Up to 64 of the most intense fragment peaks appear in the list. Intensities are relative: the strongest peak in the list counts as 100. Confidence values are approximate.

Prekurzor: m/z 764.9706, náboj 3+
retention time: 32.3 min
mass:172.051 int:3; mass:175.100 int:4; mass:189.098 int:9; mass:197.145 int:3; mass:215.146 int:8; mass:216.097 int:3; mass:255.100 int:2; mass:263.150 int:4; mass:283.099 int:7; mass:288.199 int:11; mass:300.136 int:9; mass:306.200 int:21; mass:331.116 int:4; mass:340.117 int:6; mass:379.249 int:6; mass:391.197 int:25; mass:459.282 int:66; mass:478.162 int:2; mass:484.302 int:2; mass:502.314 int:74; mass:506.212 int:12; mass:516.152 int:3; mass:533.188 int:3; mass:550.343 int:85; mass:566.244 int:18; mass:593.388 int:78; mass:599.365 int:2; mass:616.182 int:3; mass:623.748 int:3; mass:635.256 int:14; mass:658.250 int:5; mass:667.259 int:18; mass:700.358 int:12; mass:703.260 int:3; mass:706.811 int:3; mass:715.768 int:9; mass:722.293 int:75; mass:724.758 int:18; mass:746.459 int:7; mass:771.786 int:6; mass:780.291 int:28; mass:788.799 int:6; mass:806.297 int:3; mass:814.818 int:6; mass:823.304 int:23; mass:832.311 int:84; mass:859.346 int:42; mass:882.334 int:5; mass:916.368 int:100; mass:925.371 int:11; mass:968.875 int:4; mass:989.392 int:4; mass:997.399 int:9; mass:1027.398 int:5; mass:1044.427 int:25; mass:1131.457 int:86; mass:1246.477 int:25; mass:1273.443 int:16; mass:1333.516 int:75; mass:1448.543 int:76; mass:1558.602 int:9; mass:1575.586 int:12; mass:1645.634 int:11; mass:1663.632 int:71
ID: [Carbamidomethyl]-NQGSSVSQDSDSQGHSEDSER
Probability: 65%
Peak annotations: internal SQ at 216.097; b2-NH3+ at 283.099; b2+ at 300.136; b3-NH3+ at 340.117; y3+ at 391.197; y4+ at 506.212; y10++ at 566.244; y11++ at 623.748; y5+ at 635.256; y12-H2O++ at 658.250; y12++ at 667.259; y13-H2O++ at 715.768; y6+ at 722.293; y14-NH3++ at 780.291; y14++ at 788.799; y15-H2O++ at 823.304; y15++ at 832.311; y7+ at 859.346; y8+ at 916.368; y17++ at 925.371; y18++ at 968.875; y19++ at 997.399; y9-NH3+ at 1027.398; y9+ at 1044.427; y10+ at 1131.457; y11+ at 1246.477; y12+ at 1333.516; y13+ at 1448.543; y14-H2O+ at 1558.602; y15-H2O+ at 1645.634; y15+ at 1663.632

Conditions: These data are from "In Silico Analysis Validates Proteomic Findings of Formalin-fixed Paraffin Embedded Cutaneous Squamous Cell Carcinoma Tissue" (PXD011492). This one is from Homo sapiens. Peptides were produced with trypsin as the protease. Data acquired on LTQ Orbitrap.